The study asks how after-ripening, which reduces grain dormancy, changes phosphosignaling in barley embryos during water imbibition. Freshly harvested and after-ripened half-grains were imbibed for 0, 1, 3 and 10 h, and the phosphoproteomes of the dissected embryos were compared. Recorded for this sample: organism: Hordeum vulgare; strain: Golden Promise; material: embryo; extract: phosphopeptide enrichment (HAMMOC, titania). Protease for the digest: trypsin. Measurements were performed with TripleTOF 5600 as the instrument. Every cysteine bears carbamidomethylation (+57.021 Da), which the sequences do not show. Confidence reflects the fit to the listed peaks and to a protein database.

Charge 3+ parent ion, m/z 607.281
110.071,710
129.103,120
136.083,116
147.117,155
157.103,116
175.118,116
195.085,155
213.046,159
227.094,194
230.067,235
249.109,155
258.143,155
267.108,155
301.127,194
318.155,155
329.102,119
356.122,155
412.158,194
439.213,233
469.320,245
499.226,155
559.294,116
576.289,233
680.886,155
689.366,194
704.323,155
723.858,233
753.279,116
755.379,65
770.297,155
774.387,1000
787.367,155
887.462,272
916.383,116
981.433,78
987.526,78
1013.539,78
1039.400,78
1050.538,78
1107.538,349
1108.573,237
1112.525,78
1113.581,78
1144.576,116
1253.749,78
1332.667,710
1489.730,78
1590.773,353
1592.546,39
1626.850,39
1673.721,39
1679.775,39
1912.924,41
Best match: DNGSNPQGYLPTHYEK (prob. 99%)
Modified residues: none | Chemical formula: C79H114N22O28 | Intensity explained: 51% | Order taken from the database: D1-N2, G3-S4, P6-Q7, P11-H13, Y14-E15
Peak assignments: 774.39 (y6), 110.07 (immonium H), 1332.67 (y11), 1590.77 (y14), 1107.54 (y9), 887.46 (y7), 439.21 (y3), 723.86 (y12^2), 258.14 (y2-H2O), 356.12 (b4-H2O), 770.30 (b8), 787.37 (y14-NH3^2), 129.10 (y1-H2O), 559.29 (internal PQGYL), 753.28 (b8-NH3), 1050.54 (y8), 1673.72 (b15)